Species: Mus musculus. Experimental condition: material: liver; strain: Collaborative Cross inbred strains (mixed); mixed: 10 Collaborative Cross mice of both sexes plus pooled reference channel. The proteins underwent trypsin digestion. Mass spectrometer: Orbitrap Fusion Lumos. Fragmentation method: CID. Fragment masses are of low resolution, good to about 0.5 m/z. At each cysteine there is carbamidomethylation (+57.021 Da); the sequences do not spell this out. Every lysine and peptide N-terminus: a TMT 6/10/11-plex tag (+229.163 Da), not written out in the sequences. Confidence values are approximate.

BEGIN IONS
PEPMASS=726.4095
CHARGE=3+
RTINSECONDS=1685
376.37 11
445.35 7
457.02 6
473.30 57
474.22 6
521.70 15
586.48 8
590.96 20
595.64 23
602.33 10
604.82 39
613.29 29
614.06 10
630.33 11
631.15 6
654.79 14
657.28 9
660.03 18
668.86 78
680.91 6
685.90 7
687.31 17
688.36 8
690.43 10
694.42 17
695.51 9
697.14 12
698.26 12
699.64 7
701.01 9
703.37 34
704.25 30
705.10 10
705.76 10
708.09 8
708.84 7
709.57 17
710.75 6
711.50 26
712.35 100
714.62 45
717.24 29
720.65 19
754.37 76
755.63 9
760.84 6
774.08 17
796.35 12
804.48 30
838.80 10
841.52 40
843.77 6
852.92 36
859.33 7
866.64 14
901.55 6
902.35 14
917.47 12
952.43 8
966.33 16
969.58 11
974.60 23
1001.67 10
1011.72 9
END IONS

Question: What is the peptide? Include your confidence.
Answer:
1. ACTLELGPHQSPALPK - secure, 99%

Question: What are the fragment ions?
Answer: y1 376.37 | y2 473.30 | y3 586.48 | y5 754.37 | y6 841.52 | y7 969.58 | y9^2 602.33 | y11^2 687.31 | y14^2 859.33 | b5 804.48 | b6 917.47 | b7 974.60 | b9^2 604.82 | b10^2 668.86 | b11^2 712.35 | b12^2 760.84 | b13^2 796.35 | b14^2 852.92 | b15^2 901.55 | b10-H2O^2 660.03 | b11-H2O^2 703.37 | y4 or b4-H2O 657.28 | prec-H2O^3 720.65 | y2+i 474.22

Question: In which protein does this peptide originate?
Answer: FERM, ARHGEF and pleckstrin domain-containing protein 1 (Farp1, F8VPU2), residues 417 to 432.

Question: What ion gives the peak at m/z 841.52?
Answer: The peak at m/z 841.52 belongs to y6, i.e. the last 6 residues (SPALPK), charge 1+.